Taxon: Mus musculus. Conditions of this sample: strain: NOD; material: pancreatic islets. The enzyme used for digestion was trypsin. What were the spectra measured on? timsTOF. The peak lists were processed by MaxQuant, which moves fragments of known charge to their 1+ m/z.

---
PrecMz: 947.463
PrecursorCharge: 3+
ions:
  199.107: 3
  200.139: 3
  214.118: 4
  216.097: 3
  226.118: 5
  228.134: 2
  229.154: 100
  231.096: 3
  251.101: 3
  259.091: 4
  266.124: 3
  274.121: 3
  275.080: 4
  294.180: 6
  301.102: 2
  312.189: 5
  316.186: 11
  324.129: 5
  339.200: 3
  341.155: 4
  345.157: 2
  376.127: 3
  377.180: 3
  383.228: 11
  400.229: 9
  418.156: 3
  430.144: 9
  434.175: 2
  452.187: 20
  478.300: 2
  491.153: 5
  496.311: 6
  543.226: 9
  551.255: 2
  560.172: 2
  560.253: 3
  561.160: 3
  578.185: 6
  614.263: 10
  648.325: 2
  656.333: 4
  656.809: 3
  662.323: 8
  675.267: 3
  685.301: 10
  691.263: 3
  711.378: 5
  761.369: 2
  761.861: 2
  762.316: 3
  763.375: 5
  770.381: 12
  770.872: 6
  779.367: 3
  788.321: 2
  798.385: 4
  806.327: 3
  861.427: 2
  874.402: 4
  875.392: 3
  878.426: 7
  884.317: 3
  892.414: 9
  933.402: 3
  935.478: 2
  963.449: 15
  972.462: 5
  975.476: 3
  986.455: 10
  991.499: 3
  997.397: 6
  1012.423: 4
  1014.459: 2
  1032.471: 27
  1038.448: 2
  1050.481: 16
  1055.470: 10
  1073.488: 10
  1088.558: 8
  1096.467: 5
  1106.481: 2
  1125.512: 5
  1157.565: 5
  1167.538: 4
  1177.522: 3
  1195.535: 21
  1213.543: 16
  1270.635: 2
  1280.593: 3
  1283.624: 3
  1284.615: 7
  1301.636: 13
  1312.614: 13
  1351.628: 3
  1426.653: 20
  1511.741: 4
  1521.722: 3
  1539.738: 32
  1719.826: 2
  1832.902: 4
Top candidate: ADHQPLTEASYVNLPTIALC[Carbamidomethyl]NTDSPL
Match probability: 99%
Also possible: nothing close
Elemental formula: C123H194N32O43S; Calculated mass: 2839.3698 Da; Matched intensity: 66%; Protein: Small ribosomal subunit protein uS2 (Rpsa, P14206); Location: 129-154; Organism: Mus musculus; Peptide ends: one end was not made by the enzyme
Interpreted peaks: y(2) 229.154 | y(3) 316.186 | y(7) 806.327 | y(12) 1301.636 | b(3) 324.129 | b(4) 452.187 | b(6) 662.323 | b(7) 763.375 | b(8) 892.414 | b(9) 963.449 | b(10) 1050.481 | b(11) 1213.543 | b(12) 1312.614 | b(12)^2+ 656.809 | b(13) 1426.653 | b(14) 1539.738 | y(7)-H2O 788.321 | y(12)-H2O 1283.624 | y(12)-NH3 1284.615 | y(14)-NH3 1511.741 | b(4)-H2O 434.175 | b(8)-H2O 874.402 | b(8)-NH3 875.392 | b(10)-H2O 1032.471 | b(11)-H2O 1195.535 | b(14)-H2O 1521.722 | b(14)-H2O^2+ 761.369 | b(14)-NH3^2+ 761.861 | b(16)-H2O 1719.826 | b(17)-H2O 1832.902 | internal PT 199.107 | internal NL-CO 200.139 | internal VN 214.118 | internal NT 216.097 | internal QP 226.118 | internal NL 228.134 | internal TE 231.096 | internal SY 251.101 | internal HQ 266.124 | internal LC[Carbamidomethyl] 274.121 | internal C[Carbamidomethyl]N 275.080 | internal PLT-H2O 294.180 | internal PLT 312.189 | internal QPL 339.200 | internal ALC[Carbamidomethyl] 345.157 | internal C[Carbamidomethyl]NT 376.127 | internal YVN 377.180 | internal PTIA 383.228 | internal NTDS 418.156 | internal C[Carbamidomethyl]NTD 491.153 | internal PTIAL 496.311